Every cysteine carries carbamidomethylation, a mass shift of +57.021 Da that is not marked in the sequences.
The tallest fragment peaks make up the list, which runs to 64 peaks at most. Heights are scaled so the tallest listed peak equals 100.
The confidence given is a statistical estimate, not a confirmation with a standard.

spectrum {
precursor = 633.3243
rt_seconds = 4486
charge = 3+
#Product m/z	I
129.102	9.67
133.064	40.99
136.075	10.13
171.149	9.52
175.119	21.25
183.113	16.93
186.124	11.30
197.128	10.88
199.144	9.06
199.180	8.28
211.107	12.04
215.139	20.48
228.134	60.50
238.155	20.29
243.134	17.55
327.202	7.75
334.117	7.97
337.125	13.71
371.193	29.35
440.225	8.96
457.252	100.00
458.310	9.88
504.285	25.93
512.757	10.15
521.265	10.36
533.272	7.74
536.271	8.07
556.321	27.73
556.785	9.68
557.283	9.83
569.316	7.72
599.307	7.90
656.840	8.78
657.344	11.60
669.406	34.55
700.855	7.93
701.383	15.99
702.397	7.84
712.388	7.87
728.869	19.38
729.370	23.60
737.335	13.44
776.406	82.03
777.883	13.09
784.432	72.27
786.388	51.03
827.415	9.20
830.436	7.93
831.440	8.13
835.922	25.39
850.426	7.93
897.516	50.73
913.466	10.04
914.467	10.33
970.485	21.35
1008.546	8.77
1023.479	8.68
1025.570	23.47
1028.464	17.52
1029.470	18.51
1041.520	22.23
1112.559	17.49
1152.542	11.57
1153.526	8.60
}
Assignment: LNVN[Deamidated]GSSLAAGHPFAATGGR
Match probability: 95%
Modified residues: deamidation on N4
Molecular formula: C81H128N26O27
Theoretical neutral mass: 1896.9442 Da
Mass error: +3.6 ppm
Intensity explained: 32%
Species: Mycobacterium tuberculosis
Observed mass: 1896.951 Da
Order not fixed by the main ion series: L1-N2, G5-S6, S7-L8, P13-G19
Peak identities: [(175.119, "y1"), (211.107, "b2-17"), (228.134, "b2"), (327.202, "b3"), (512.757, "y11-17^2"), (521.265, "y11^2"), (556.785, "y12^2"), (557.283, "y12^2 isotope"), (656.840, "y14^2"), (657.344, "y14^2 isotope"), (728.869, "y16^2"), (729.370, "y16^2 isotope"), (776.406, "y8"), (835.922, "y18^2"), (913.466, "y9"), (914.467, "y9 isotope"), (970.485, "y10"), (1041.520, "y11"), (1112.559, "y12")]

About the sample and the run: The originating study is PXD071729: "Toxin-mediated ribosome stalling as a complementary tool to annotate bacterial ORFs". Species of origin: Mycobacterium tuberculosis H37Rv. Proteolysis: trypsin. Source instrument: Orbitrap Eclipse.